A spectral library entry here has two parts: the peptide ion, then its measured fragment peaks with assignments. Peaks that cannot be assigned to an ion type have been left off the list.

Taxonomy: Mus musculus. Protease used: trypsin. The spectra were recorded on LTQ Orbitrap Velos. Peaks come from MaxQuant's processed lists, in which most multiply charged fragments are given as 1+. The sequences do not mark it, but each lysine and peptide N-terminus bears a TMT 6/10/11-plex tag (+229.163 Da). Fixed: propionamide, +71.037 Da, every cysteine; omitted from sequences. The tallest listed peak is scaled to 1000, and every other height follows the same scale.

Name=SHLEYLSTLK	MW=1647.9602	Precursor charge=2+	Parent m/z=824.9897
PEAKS
110.072 ... 76 "H immonium"
230.172 ... 443 "cleaved tag"
317.206 ... 200 "b(1)"
376.278 ... 222 "y(1)"
426.268 ... 93 "a(2)"
454.266 ... 331 "b(2)"
489.362 ... 90 "y(2)"
567.351 ... 171 "b(3)"
590.417 ... 67 "y(3)"
666.895 ... 29 "y(9)++"
668.403 ... 31 "a(4)"
677.449 ... 190 "y(4)"
696.395 ... 317 "b(4)"
790.532 ... 130 "y(5)"
815.991 ... 58 "precursor-H2O++"
859.459 ... 148 "b(5)"
953.598 ... 190 "y(6)"
972.547 ... 109 "b(6)"
1082.640 ... 231 "y(7)"
1195.720 ... 149 "y(8)"
1332.772 ... 53 "y(9)"
1648.986 ... 1000 "precursor"
Chance of being right: 99%

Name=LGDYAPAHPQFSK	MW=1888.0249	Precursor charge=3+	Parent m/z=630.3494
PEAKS
110.072 ... 553 "H immonium"
198.125 ... 38 "int. PQ-CO"
226.121 ... 132 "int. PQ"
230.173 ... 69 "cleaved tag"
360.721 ... 22 "y(4)-H2O++"
376.280 ... 48 "y(1)"
463.313 ... 146 "y(2)"
477.779 ... 22 "y(6)-H2O++"
515.308 ... 81 "b(3)"
576.309 ... 17 "b(9)++"
610.383 ... 283 "y(3)"
678.371 ... 51 "b(4)"
738.444 ... 111 "y(4)"
749.411 ... 283 "b(5)"
818.470 ... 36 "y(5)-NH3"
835.497 ... 1000 "y(5)"
889.506 ... 89 "a(7)"
917.503 ... 577 "b(7)"
972.557 ... 47 "y(6)"
1026.569 ... 172 "y(7)-NH3"
1054.562 ... 373 "b(8)"
1140.653 ... 37 "y(8)"
1279.675 ... 25 "b(10)"
1374.743 ... 35 "y(10)"
1546.804 ... 24 "y(12)"
1889.051 ... 831 "precursor"
Chance of being right: 99%

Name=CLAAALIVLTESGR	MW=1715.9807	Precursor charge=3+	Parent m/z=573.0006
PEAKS
230.170 ... 417 "cleaved tag"
319.172 ... 75 "y(3)"
448.216 ... 129 "y(4)"
549.263 ... 604 "y(5)"
588.333 ... 161 "b(3)"
659.377 ... 397 "b(4)"
662.346 ... 554 "y(6)"
730.414 ... 1000 "b(5)"
761.419 ... 657 "y(7)"
843.499 ... 898 "b(6)"
874.503 ... 149 "y(8)"
Chance of being right: 99%

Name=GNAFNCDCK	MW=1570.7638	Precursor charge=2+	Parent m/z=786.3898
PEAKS
120.081 ... 49 "F immonium"
230.171 ... 1000 "cleaved tag"
287.192 ... 111 "b(1)"
373.239 ... 101 "a(2)"
376.276 ... 194 "y(1)"
401.236 ... 234 "b(2)"
444.277 ... 231 "a(3)"
472.273 ... 286 "b(3)"
550.323 ... 484 "y(2)"
619.345 ... 192 "b(4)"
665.352 ... 80 "y(3)"
733.390 ... 202 "b(5)"
953.442 ... 132 "y(5)"
1022.457 ... 362 "b(7)"
1100.502 ... 54 "y(6)"
1171.544 ... 62 "y(7)"
1571.774 ... 417 "precursor"
Chance of being right: 99%

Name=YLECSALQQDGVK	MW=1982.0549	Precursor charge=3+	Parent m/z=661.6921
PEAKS
101.071 ... 110 "Q immonium"
136.077 ... 79 "Y immonium"
230.170 ... 98 "cleaved tag"
242.151 ... 100 "int. LQ"
376.277 ... 538 "y(1)"
379.227 ... 104 "y(5)-H2O++"
443.256 ... 67 "y(6)-H2O++"
475.346 ... 98 "y(2)"
506.317 ... 146 "b(2)"
532.367 ... 434 "y(3)"
635.362 ... 260 "b(3)"
647.395 ... 847 "y(4)"
758.431 ... 183 "y(5)-NH3"
775.454 ... 384 "y(5)"
781.414 ... 91 "a(4)"
809.407 ... 130 "b(4)"
878.432 ... 184 "b(5)-H2O"
886.483 ... 133 "y(6)-NH3"
896.439 ... 296 "b(5)"
903.519 ... 90 "y(6)"
967.480 ... 1000 "b(6)"
1080.568 ... 457 "b(7)"
Chance of being right: 99%